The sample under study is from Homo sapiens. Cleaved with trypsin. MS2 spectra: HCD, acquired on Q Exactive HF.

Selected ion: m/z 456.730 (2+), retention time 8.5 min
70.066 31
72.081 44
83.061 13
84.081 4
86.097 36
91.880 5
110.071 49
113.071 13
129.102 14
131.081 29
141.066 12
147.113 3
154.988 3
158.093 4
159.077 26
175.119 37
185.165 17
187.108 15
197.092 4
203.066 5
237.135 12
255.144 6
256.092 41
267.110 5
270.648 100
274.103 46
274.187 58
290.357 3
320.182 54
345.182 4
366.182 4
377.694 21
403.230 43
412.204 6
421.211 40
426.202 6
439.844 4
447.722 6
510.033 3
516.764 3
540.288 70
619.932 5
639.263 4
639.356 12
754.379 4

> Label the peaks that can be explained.
y1 +R (175.119) | y2 +V (274.187) | y3 +E (403.230) | y4 +H (540.288) | y4++ (270.648) | y5 +V (639.356) | y5++ (320.182) | y6 +D (754.379) | y6++ (377.694) | y7++ +S (421.211) | b2 +AS (159.077) | b3 +D (274.103) | y1-NH3 (158.093) | y7-H2O++ (412.204) | b2-H2O (141.066) | b3-H2O (256.092) | a2 (131.081) | p-H2O++ (447.722) | internal SD (203.066) | internal VH (237.135) | internal HE (267.110) | Imm-V (72.081) | Imm-H (110.071)

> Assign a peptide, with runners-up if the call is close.
1) ASDVHEVR, 99%

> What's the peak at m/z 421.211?
At m/z 421.211: y7++, corresponding to the last 7 residues (SDVHEVR), charge 2+.

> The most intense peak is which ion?
That peak, m/z 270.648, is y4++: the last 4 residues (HEVR), charge 2+.

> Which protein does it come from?
Pyruvate kinase PKM (PKM, P14618), residues 248 to 255.

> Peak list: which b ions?
b2 and b3.